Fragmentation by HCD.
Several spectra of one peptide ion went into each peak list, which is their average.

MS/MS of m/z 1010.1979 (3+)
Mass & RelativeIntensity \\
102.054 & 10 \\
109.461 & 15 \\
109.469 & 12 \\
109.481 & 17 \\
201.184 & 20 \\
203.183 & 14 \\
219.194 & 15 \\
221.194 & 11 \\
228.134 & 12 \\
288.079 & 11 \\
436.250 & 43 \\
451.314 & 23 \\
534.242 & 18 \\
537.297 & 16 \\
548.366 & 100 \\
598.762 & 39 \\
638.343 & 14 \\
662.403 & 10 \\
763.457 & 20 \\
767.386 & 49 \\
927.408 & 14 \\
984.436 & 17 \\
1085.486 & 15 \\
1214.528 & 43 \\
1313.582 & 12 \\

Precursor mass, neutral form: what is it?
3027.572 Da, calculated as (m/z − 1.00728) × 3.

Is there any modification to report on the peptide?
Yes. To be listed: an iTRAQ 8-plex tag on the N-terminus, carbamidomethylation on C5 and an iTRAQ 8-plex tag on K22.

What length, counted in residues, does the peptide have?
Residues: 22.

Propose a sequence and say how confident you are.
(itraq8)-MTTEC(cam)GTEVQIVGDDLLVTNPK(itraq8) - near certain, 99%

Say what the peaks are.
451.31 = y1 | 548.37 = y2 | 662.40 = y3 | 763.46 = y4 | 436.25 = b1 | 537.30 = b2 | 638.34 = b3 | 767.39 = b4 | 927.41 = b5 | 984.44 = b6 | 1085.49 = b7 | 1214.53 = b8 | 1313.58 = b9 | 228.13 = int. VQ | 288.08 = int. GDD | 102.05 = immonium E

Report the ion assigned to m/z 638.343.
The peak at m/z 638.343 belongs to b3, i.e. the first 3 residues (MTT), charge 1+.

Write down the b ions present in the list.
b1, b2, b3, b4, b5, b6, b7, b8 and b9.